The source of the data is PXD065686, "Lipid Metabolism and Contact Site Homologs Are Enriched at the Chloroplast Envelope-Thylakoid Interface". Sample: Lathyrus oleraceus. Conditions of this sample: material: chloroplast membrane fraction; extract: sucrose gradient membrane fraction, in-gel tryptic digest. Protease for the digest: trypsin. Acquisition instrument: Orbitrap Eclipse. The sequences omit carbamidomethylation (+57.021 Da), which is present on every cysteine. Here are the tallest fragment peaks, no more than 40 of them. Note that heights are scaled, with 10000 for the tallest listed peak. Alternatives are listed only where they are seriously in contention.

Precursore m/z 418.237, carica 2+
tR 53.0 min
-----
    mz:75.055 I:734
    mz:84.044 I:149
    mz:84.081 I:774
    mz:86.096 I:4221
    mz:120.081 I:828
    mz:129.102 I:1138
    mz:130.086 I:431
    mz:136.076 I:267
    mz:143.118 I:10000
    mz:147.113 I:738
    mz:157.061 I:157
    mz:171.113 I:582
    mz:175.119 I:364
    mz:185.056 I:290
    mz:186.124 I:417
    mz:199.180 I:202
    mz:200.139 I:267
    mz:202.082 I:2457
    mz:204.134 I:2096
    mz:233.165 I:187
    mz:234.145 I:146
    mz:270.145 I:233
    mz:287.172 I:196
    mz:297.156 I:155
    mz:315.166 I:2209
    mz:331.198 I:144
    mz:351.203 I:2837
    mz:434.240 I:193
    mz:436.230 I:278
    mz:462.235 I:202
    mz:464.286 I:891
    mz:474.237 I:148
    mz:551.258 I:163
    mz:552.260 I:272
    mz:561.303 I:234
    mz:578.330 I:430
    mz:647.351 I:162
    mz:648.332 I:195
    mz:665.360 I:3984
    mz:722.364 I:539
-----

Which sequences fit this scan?
GISNLFGK (confident)

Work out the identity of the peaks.
84.081 [imm(K-NH3)]; 86.096 [imm(L/I)]; 120.081 [imm(F)]; 129.102 [y1-H2O]; 130.086 [y1-NH3]; 143.118 [a2]; 147.113 [y1]; 171.113 [b2]; 186.124 [y2-H2O]; 202.082 [int. SN]; 204.134 [y2]; 297.156 [int. ISN-H2O]; 315.166 [int. ISN]; 351.203 [y3]; 462.235 [int. SNLF]; 464.286 [y4]; 561.303 [y5-NH3]; 578.330 [y5]; 647.351 [y6-H2O]; 648.332 [y6-NH3]; 665.360 [y6]

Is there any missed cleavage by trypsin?
None were missed.

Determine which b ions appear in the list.
b2.

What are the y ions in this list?
y1, y2, y3, y4, y5 and y6.

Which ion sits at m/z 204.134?
The peak at m/z 204.134 is assigned to y2, which represents the last 2 residues (GK), charge 1+.